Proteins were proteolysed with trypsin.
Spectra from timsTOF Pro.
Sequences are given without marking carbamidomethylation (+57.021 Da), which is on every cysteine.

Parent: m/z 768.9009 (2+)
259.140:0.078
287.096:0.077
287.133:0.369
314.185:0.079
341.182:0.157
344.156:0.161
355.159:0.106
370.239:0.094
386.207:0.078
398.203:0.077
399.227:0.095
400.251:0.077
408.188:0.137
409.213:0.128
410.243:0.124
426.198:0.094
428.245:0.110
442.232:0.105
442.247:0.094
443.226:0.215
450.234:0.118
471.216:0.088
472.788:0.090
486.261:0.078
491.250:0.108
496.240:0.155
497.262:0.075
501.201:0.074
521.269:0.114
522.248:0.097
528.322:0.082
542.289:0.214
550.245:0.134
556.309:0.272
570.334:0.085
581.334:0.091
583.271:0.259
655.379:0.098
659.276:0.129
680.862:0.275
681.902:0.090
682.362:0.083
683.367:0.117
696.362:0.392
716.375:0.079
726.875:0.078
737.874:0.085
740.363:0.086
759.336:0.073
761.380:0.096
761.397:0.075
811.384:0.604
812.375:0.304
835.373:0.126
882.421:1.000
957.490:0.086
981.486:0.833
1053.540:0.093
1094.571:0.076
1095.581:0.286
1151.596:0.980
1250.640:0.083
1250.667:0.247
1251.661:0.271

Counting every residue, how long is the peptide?
Number of residues: 15.

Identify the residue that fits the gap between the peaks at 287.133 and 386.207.
The difference is 99.074, which corresponds to valine (V), residue mass 99.068.

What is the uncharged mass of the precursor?
The neutral mass is 1535.787 Da, from (m/z − 1.00728) × 2.

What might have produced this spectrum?
SAQVGIVADLSSDFK, very high

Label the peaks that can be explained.
259.140 (a3), 287.133 (b3), 386.207 (b4), 399.227 (IVAD internal), 409.213 (y3), 426.198 (b5-NH3), 443.226 (b5), 491.250 (y9(2+)), 496.240 (y4), 556.309 (b6), 583.271 (y5), 655.379 (b7), 680.862 (y13-H2O(2+)), 696.362 (y6), 716.375 (y14-H2O(2+)), 811.384 (y7), 882.421 (y8), 981.486 (y9), 1094.571 (y10), 1151.596 (y11), 1250.667 (y12), 1251.661 (y12 isotope)

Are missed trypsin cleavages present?
Count: 0.

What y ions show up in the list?
y3, y4, y5, y6, y7, y8, y9, y10, y11 and y12.

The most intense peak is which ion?
m/z 882.421 is due to y8, that is, the last 8 residues (ADLSSDFK), charge 1+.